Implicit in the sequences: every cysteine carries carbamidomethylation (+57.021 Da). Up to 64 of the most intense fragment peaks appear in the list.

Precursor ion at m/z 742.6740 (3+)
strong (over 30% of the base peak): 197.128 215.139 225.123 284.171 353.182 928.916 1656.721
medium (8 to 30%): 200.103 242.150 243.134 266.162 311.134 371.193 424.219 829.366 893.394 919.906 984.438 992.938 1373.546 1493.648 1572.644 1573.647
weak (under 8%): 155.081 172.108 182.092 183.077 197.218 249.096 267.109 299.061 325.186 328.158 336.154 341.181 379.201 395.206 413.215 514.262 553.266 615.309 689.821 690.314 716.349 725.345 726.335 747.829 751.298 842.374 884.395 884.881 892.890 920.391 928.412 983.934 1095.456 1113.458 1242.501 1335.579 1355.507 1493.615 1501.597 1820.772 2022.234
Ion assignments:
mz,ion
284.17,y2
413.22,y3
514.26,y4
615.31,y5
689.82,y11^2+
1493.65,y12
1656.72,y13
892.89,y14^2+
928.41,y15^2+
243.13,b2
371.19,b3
266.16,y2-18
395.21,y3-18
726.34,y6-17
919.91,y15-17^2+
983.93,y16-17^2+
225.12,b2-18
353.18,b3-18
424.22,b4-18
553.27,b5-17
215.14,a2
172.11,QA-28 internal
200.10,QA internal
242.15,LQ internal
249.10,EH-18 internal
267.11,EH internal
328.16,QAQ internal
Candidate sequences:
1. ELQAQYDSYRNDQTTEHK: 99%
Monoisotopic mass: 2224.9985 Da
Precursor error: +0.7 ppm
Cleavages seen: 10 of 17
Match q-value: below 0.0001
Protein: Nucleoprotein TPR/MLP1 domain-containing protein (SMACR_00642, A0A8S8ZY40)
Organism: Sordaria macrospora
Residues whose order the peaks leave open: E1-L2, S8-Q13, H17-K18

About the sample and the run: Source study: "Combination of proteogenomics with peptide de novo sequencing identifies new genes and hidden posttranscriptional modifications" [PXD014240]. Material from Sordaria macrospora was analysed. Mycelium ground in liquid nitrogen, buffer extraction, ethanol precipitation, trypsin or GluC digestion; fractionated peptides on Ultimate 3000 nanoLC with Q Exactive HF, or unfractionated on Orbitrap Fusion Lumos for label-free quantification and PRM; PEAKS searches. Protease: trypsin.